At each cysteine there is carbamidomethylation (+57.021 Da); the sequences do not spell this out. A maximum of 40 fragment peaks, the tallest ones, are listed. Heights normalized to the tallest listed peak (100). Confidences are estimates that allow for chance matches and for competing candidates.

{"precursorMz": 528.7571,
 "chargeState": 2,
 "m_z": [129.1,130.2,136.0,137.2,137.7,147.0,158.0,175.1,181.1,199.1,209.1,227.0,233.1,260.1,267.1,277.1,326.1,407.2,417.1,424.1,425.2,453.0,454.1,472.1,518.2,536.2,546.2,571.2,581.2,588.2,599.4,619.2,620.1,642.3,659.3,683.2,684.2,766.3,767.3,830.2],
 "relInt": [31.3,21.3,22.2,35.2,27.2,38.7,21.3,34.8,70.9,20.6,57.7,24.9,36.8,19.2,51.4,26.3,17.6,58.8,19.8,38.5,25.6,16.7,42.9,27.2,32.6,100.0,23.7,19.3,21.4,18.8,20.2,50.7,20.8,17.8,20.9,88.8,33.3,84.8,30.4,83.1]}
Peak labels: 147.0 y1 | 260.1 y2 | 407.2 y3 | 536.2 y4 | 683.2 y5 | 830.2 y6 | 227.0 b2 | 209.1 b2-H2O | 199.1 a2 | 684.2 y5 isotope
Plausible peptides:
  EPFFEM(ox)LK | secure
Molecular formula: C50H73N9O14S
Calculated mass: 1055.4998 Da
Precursor error: -0.1 ppm
Backbone bonds with an ion: 6 of 7
Protein match: Peptidase M16C associated (Tery_1179, Q116N7)
Position in protein: 90-97
Order not fixed by the main ion series: E1-P2

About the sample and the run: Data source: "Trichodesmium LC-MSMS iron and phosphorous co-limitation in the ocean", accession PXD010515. The sample was obtained from Trichodesmium erythraeum IMS101. Digestion was done with trypsin. Source instrument: Orbitrap Fusion. Expect fragment mass errors of up to 0.5 m/z.